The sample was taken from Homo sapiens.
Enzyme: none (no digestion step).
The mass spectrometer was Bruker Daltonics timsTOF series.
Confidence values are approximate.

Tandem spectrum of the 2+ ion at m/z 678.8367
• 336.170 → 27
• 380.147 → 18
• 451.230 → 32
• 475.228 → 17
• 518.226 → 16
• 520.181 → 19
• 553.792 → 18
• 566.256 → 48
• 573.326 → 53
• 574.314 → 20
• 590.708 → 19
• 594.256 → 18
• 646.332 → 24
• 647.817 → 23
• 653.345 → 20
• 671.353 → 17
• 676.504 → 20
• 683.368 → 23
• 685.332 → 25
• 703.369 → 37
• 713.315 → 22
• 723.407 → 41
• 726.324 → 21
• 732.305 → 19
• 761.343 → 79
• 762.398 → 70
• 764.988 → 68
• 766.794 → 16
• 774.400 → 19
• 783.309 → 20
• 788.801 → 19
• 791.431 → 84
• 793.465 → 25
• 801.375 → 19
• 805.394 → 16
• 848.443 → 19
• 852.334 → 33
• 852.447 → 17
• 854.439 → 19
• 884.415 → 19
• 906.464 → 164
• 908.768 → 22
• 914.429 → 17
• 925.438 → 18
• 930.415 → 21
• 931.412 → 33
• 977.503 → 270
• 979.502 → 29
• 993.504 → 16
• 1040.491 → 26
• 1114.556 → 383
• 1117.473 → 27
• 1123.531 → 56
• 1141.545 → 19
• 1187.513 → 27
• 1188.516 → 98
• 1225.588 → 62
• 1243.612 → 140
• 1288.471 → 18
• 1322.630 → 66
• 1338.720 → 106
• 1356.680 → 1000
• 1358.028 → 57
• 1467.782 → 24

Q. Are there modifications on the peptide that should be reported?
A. No modifications to list.

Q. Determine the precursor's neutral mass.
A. Result 1355.659 Da; calc: (m/z − 1.00728) × 2.

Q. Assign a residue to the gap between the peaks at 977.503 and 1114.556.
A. The difference is 137.053, which corresponds to histidine (H), residue mass 137.059.

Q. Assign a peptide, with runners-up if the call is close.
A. IEHADFAGVERL, 90%

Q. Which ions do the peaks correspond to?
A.
  573.326 y5
  791.431 y7
  906.464 y8
  977.503 y9
  1114.556 y10
  1243.612 y11
  451.230 b4
  566.256 b5
  713.315 b6
  1225.588 b11
  774.400 y7-17
  685.332 a6
  1356.680 precursor

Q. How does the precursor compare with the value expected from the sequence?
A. The theoretical m/z is 678.8490, which gives an error of -18.1 ppm.

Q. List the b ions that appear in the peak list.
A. b4, b5, b6 and b11.